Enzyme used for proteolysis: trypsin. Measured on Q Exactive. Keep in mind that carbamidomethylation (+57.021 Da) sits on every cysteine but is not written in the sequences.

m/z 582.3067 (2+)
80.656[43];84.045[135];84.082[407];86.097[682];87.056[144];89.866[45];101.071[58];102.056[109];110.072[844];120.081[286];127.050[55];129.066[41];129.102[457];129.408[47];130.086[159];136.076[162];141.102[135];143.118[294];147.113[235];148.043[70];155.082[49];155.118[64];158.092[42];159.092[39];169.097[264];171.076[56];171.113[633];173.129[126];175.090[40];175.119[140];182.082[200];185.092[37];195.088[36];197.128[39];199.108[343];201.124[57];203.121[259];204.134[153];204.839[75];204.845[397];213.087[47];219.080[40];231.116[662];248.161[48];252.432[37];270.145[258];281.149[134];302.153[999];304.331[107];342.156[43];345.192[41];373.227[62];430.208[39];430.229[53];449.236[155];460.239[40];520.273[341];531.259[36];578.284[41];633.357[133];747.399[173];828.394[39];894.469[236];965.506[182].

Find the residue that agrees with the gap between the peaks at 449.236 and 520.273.
The step is 71.037; alanine (A) has residue mass 71.037 and matches it.

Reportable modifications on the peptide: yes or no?
No modifications to list.

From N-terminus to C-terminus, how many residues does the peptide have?
Peptide length = 12 residues.

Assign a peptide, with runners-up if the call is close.
TPAFNIAGGSTK
Confidence: confident, 99%

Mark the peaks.
84.08 [immonium K-NH3] | 86.10 [immonium L/I] | 87.06 [immonium N] | 120.08 [immonium F] | 129.10 [y1-H2O] | 130.09 [y1-NH3] | 147.11 [y1] | 171.11 [a2] | 199.11 [b2] | 248.16 [y2] | 270.15 [b3] | 430.21 [internal-PAFN] | 449.24 [y5] | 520.27 [y6] | 531.26 [b5] | 633.36 [y7] | 747.40 [y8] | 894.47 [y9] | 965.51 [y10]

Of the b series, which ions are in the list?
b2, b3 and b5.

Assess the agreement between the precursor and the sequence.
Against the calculated m/z of 582.3064, the error is +0.5 ppm.

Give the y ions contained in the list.
y1, y2, y5, y6, y7, y8, y9 and y10.